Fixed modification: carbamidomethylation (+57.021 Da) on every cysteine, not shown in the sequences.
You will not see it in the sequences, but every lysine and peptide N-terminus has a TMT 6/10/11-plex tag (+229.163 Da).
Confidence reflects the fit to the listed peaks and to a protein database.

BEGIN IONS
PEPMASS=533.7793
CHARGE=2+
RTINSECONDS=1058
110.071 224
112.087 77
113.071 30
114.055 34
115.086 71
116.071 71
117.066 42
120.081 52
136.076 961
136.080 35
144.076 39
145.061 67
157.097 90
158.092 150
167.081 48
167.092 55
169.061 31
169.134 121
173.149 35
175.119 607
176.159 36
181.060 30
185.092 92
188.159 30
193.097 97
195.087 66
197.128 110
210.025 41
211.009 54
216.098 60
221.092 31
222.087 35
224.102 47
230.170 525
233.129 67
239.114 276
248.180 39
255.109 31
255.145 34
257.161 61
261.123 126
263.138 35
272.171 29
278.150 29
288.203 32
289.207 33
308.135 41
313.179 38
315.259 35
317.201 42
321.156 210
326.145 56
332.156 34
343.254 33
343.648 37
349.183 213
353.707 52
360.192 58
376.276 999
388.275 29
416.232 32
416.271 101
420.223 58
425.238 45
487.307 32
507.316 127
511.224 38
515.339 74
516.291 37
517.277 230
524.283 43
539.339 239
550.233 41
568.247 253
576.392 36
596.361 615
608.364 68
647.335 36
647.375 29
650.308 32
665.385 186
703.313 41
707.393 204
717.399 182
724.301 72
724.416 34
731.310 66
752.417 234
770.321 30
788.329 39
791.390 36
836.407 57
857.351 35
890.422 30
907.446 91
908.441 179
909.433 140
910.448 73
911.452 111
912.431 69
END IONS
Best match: ISGCSGTR
Reliability: high
Chemical formula: C39[13C]4H76N13[15N]O15S; Calculated monoisotopic mass: 1065.5440 Da; Bonds covered: 5 of 7; Species: Mus musculus; Measured neutral mass: 1065.544 Da; Residues whose order the peaks leave open: S2-G3, S5-G6
Fragment assignments: {"175.119": "y1", "420.223": "y4", "724.301": "y7", "343.254": "b1", "487.307": "b3", "647.335": "b4", "791.390": "b6", "158.092": "y1-NH3", "315.259": "a1", "112.087": "R-NH3 immonium", "230.170": "intact tag"}

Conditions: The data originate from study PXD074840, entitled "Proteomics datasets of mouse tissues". The sample material stems from Mus musculus. Sample details: strain: C57BL/6N; sex: male and female mixed in TMT set. Peptides were produced with trypsin as the protease. Peptides were fragmented with HCD and the spectra were recorded on Orbitrap Exploris 240.